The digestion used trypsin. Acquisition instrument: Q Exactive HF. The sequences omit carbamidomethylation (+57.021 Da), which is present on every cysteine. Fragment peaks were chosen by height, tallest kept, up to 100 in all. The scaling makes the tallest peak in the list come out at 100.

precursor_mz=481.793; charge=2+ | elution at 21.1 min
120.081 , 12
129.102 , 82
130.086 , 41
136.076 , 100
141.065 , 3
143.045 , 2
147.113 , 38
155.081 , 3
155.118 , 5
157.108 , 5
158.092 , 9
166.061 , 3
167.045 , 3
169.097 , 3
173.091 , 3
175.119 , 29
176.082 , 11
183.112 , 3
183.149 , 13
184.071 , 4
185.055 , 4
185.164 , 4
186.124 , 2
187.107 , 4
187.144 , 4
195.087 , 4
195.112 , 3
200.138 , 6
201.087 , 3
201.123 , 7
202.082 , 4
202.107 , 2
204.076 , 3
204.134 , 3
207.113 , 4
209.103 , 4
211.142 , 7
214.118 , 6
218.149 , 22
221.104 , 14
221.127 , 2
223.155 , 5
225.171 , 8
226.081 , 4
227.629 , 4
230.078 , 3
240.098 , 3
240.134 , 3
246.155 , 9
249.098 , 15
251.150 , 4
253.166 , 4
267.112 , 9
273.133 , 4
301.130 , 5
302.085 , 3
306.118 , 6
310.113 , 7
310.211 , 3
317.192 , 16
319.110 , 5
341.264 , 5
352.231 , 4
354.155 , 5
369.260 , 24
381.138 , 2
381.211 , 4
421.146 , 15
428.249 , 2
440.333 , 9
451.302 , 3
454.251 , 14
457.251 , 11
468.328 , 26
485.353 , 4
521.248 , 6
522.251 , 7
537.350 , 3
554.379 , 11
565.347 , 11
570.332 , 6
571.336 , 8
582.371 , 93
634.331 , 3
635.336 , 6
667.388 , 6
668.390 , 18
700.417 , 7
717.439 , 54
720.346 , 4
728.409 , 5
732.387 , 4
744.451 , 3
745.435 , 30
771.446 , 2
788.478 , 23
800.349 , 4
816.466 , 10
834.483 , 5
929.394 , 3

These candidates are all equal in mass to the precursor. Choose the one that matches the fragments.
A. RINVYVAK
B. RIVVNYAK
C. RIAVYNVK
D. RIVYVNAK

Which one? B, RIVVNYAK. How many b and y ions does each candidate match? 4 for A, 8 for B, 2 for C and 5 for D.

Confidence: very high, 99%
Identified fragments:
ion	m/z
y1 +K	147.11
y2 +A	218.15
y3 +Y	381.21
b3 +RIV	369.26
b4 +V	468.33
b5 +N	582.37
b6 +Y	745.44
b7 +A	816.47
y1-H2O	129.10
y1-NH3	130.09
y2-H2O	200.14
y2-NH3	201.12
b2-NH3	253.17
b3-NH3	352.23
b4-NH3	451.30
b5-NH3	565.35
b6-NH3	728.41
a3	341.26
a4	440.33
a5	554.38
a6	717.44
a7	788.48
internal VN-CO	186.12
internal VN	214.12
immonium Y	136.08